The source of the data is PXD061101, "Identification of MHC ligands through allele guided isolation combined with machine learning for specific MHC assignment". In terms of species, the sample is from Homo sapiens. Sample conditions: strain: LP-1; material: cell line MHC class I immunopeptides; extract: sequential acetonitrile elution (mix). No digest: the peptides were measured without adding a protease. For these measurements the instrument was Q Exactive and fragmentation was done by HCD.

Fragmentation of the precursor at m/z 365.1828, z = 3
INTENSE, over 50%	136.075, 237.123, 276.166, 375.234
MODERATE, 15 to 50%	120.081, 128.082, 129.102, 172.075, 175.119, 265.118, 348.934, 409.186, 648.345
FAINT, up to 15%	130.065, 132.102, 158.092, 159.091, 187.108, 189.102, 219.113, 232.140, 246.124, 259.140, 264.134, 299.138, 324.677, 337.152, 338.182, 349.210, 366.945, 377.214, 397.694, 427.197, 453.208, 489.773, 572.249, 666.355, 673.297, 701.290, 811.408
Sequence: TYYGSFVTR, probability 0.99
Modifications: none
Formula: C51H72N12O15
Theoretical neutral mass: 1092.5240 Da
Mass error: +2.3 ppm
Explained intensity: 65%
Cleavages seen: 5 of 8
Source protein: Eukaryotic translation initiation factor 3 subunit H (EIF3H, O15372)
Organism: Homo sapiens
Residues the ladder does not order: T1-Y2, G4-F6
What each peak is:
immonium F: 120.081
immonium Y: 136.075
y1-NH3: 158.092
y1: 175.119
a2: 237.123
y2-NH3: 259.140
b2: 265.118
y2: 276.166
y6-H2O++: 324.677
y3: 375.234
y6-H2O: 648.345
y6: 666.355
b6-H2O: 701.290
y7-H2O: 811.408